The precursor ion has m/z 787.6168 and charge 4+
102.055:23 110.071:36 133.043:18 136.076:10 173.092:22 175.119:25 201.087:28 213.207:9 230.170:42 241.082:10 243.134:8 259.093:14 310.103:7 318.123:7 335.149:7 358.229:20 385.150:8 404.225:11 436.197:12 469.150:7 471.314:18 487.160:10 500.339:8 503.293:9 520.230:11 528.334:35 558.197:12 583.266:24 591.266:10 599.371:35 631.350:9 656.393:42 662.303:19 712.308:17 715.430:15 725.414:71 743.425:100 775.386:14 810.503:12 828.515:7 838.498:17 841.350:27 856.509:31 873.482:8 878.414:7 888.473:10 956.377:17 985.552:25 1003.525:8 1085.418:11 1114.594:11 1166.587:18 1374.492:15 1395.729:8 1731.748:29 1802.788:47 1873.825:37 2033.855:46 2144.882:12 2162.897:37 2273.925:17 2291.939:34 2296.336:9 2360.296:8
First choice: [+229.1629]-QLGAGSIEEC[+57.0215]AAK[+229.1629]C[+57.0215]EEDEEFTC[+57.0215]R
ID confidence: 99%
Mods: a TMT 6/10/11-plex tag on the N-terminus, carbamidomethylation on C10, a TMT 6/10/11-plex tag on K13, carbamidomethylation on C14 and carbamidomethylation on C22
Elemental formula: C123[13C]8H209N33[15N]2O48S3
Calculated mass: 3146.4360 Da
Measured neutral mass: 3146.438 Da
Residues whose order the peaks leave open: C14-E15
What each peak is: 102.055 immonium E, 133.043 immonium C(cam), 175.119 y1, 230.170 tag ion, 241.082 internal EE-H2O, 243.134 internal IE, 259.093 internal EE, 318.123 y2-NH3, 335.149 y2, 358.229 b1, 436.197 y3, 471.314 b2, 500.339 a3, 528.334 b3, 583.266 y4, 599.371 b4, 656.393 b5, 712.308 y5, 715.430 a6, 725.414 b6-H2O, 743.425 b6, 828.515 a7, 838.498 b7-H2O, 841.350 y6, 856.509 b7, 956.377 y7, 985.552 b8, 1085.418 y8, 1114.594 b9, 1374.492 y10, 1731.748 y11, 1802.788 y12, 1873.825 y13, 2033.855 y14, 2144.882 y15-H2O, 2162.897 y15, 2273.925 y16-H2O, 2291.939 y16

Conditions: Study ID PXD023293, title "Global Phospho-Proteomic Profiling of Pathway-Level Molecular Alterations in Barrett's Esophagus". Species: Homo sapiens. Sample details: material: esophageal biopsy; multiplexed: Barrett's esophagus, paired adjacent normal and non-Barrett's control biopsies. The digesting enzyme was trypsin. Acquisition instrument: Q Exactive HF-X. Fragments with a clear isotope pattern were recalculated as singly charged ions.